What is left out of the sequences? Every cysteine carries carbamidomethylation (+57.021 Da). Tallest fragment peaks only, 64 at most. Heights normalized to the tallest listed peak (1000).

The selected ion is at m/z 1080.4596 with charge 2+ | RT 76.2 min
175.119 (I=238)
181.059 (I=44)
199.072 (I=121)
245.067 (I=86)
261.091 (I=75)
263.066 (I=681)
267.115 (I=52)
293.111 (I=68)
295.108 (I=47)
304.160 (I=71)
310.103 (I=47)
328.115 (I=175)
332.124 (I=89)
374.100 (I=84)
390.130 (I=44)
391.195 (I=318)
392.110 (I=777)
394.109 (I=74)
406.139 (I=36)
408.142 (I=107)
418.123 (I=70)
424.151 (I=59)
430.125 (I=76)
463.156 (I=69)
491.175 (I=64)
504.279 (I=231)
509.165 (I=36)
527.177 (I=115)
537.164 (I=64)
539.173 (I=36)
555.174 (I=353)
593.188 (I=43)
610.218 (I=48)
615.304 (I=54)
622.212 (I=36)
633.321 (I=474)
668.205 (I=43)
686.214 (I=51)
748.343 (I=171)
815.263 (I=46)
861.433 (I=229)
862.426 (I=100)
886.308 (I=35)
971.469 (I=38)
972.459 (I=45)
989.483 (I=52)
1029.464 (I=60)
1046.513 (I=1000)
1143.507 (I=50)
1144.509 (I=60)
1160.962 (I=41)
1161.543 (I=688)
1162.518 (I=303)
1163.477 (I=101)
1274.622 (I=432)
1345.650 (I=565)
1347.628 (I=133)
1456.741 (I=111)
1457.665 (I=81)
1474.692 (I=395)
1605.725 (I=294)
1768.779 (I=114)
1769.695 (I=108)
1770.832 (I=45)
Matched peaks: 1046.51 = y9 | 392.11 = b3 | 1161.54 = y10 | 263.07 = b2 | 1345.65 = y12 | 633.32 = y5 | 1274.62 = y11 | 1474.69 = y13 | 555.17 = b4 | 391.20 = y3 | 1605.73 = y14 | 175.12 = y1 | 504.28 = y4 | 861.43 = y7 | 328.12 = b3-CH4SO | 748.34 = y6 | 199.07 = b2-CH4SO | 527.18 = a4 | 1768.78 = y15 | 1769.70 = b15 | 408.14 = int DEY | 332.12 = int MEA | 374.10 = b3-H2O | 1457.67 = y13-NH3 | 261.09 = int ME | 304.16 = y2 | 293.11 = int EY | 491.18 = b4-CH4SO | 537.16 = b4-H2O | 1144.51 = y10-NH3 | 1029.46 = y9-NH3 | 424.15 = int EYM | 615.30 = y5-H2O | 989.48 = y8 | 267.12 = int YM-CO | 686.21 = b5 | 1143.51 = y10-H2O | 295.11 = int YM | 815.26 = b6 | 972.46 = y8-NH3 | 390.13 = int DEY-H2O | 668.21 = b5-H2O | 971.47 = y8-H2O | 406.14 = int EYM-H2O | 622.21 = b5-CH4SO | 886.31 = b7
Proposed peptide: M[+15.9949]DEYMEALDGQLDEISER - 99%
Matched intensity: 86% | Bonds covered: 16 of 17 | Protein match: Non-heme iron-containing ferritin (SPD_1402, A0A0H2ZMB7) | Residues: 63-80 | Observed mass: 2158.905 Da | Order not shown by the fragments: M1-D2

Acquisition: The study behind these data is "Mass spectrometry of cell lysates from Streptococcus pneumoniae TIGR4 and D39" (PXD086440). The study's record names Streptococcus pneumoniae TIGR4 and Streptococcus pneumoniae D39. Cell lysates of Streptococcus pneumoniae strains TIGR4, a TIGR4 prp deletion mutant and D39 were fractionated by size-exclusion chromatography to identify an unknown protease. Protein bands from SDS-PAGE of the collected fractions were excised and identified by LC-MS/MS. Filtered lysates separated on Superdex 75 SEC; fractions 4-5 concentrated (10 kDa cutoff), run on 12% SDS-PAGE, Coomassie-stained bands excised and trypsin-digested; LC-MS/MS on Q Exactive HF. Recorded for this sample: strain: D39; genotype: wild type; material: cell lysate; extract: size-exclusion fractions 4-5, >10 kDa, SDS-PAGE band. Proteins were cut into peptides with trypsin. Mass spectrometer used: Q Exactive HF.